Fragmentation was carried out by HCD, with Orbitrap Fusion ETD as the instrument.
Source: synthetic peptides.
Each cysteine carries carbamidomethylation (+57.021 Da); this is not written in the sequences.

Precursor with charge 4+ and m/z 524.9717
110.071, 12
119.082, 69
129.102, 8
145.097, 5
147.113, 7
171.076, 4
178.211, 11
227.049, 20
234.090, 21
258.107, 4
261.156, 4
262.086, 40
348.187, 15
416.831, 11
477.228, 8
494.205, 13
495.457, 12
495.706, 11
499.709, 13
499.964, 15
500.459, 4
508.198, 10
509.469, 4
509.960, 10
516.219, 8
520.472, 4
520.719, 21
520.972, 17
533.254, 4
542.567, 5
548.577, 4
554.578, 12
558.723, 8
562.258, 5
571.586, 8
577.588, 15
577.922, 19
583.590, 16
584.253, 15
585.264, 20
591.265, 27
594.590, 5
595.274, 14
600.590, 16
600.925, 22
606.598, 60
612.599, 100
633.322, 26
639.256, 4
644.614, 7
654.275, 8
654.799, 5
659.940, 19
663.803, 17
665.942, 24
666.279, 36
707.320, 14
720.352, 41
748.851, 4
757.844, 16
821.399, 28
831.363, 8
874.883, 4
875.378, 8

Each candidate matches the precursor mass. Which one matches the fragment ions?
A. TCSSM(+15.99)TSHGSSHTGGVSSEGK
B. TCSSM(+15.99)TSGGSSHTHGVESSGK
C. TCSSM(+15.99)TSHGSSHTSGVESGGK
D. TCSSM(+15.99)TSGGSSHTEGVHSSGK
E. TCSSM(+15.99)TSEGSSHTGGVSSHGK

The answer is TCSSM(+15.99)TSHGSSHTSGVESGGK, option C. Matching the b and y ions to the spectrum gives 14 for A, 11 for B, 18 for C, 11 for D and 11 for E.

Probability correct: 99%
Fragment annotation: 147.113: y1+, 261.156: y3+, 348.187: y4+, 477.228: y5+, 633.322: y7+, 720.352: y8+, 821.399: y9+, 595.274: y13++, 663.803: y14++, 707.320: y15++, 757.844: y16++, 831.363: y17++, 554.578: y17+++, 874.883: y18++, 583.590: y18+++, 612.599: y19+++, 665.942: y20+++, 499.709: y20++++, 262.086: b2+, 129.102: y1-H2O+, 654.799: y14-H2O++, 234.090: a2+, 520.472: prec-H2O++++, 520.719: prec-NH3++++, 110.071: immonium H, 499.964: y20++++ isotope, 520.972: prec-NH3++++ isotope, 666.279: y20+++ isotope, 875.378: y18++ isotope